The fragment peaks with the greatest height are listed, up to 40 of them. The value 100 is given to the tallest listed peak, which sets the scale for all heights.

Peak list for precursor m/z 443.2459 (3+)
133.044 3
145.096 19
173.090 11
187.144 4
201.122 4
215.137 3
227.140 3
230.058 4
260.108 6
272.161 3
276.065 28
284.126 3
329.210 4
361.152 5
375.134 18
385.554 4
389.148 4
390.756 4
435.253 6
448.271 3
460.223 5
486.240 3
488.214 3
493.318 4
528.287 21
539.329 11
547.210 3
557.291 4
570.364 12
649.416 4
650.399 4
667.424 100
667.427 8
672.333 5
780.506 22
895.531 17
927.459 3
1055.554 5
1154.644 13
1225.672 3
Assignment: TAVC(cam)DIPPRGLK isolated at M+1
Match probability: 90%
Formula: C57H99N17O17S
Observed mass: 1326.716 Da (M+1 peak)
Order not shown by the fragments: P8-K12
Matched peaks:
| m/z | ion |
|---|---|
| 667.424 | y6 |
| 276.065 | internal C(cam)D |
| 780.506 | y7 |
| 528.287 | y9^2 |
| 145.096 | a2 |
| 375.134 | internal VC(cam)D |
| 895.531 | y8 |
| 1154.644 | y10 |
| 570.364 | y5 |
| 173.090 | b2 |
| 260.108 | internal VC(cam) |
| 1055.554 | y9 |
| 650.399 | y6-NH3 |
| 389.148 | internal C(cam)DI |
| 390.756 | y7^2 |
| 547.210 | b5 |
| 488.214 | internal VC(cam)DI |
| 1225.672 | y11 |
| 448.271 | y8^2 |
| 272.161 | b3 |

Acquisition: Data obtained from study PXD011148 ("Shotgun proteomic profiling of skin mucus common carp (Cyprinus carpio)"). The sample was taken from Cyprinus carpio. The study examines how common carp skin mucus proteins change after exposure to the ciliate parasite Ichthyophthirius multifiliis. Fish were exposed by cohabitation with naturally infected gourami, and their skin mucus was sampled at 1 and 9 days post-exposure, alongside non-exposed controls (3 fish per group). Proteins were proteolysed with trypsin. Note that the instrument was TripleTOF 5600.